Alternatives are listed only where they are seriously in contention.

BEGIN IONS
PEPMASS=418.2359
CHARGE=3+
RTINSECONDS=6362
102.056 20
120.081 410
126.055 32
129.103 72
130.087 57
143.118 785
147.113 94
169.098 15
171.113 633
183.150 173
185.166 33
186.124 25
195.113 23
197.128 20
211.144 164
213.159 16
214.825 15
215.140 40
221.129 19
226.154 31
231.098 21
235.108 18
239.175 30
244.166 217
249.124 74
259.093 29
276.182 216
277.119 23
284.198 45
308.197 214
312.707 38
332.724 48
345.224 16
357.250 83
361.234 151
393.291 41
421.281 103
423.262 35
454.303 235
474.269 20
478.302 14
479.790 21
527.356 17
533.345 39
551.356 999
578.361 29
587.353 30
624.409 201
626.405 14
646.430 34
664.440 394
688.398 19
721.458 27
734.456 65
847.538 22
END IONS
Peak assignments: 102.056: E immonium | 120.081: F immonium | 129.103: y1-H2O+ | 130.087: y1-NH3+ | 147.113: y1+ | 197.128: y3++ | 249.124: a2+ | 277.119: b2+ | 479.790: y8-H2O++ | 578.361: y4+ | 734.456: y6+ | 847.538: y7+
Sequences that fit:
  FEELGVK[Carbamidomethyl]FVK (confidence 40%)

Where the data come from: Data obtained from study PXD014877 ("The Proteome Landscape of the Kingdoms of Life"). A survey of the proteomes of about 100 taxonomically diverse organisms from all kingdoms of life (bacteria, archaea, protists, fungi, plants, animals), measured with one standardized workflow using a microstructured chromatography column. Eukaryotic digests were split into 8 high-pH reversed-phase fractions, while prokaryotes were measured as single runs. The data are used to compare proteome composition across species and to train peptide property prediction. Sample details: organism: Gallus gallus; fraction: high-pH fraction 7. Digestion protease: trypsin. Which instrument and fragmentation? Q Exactive and HCD.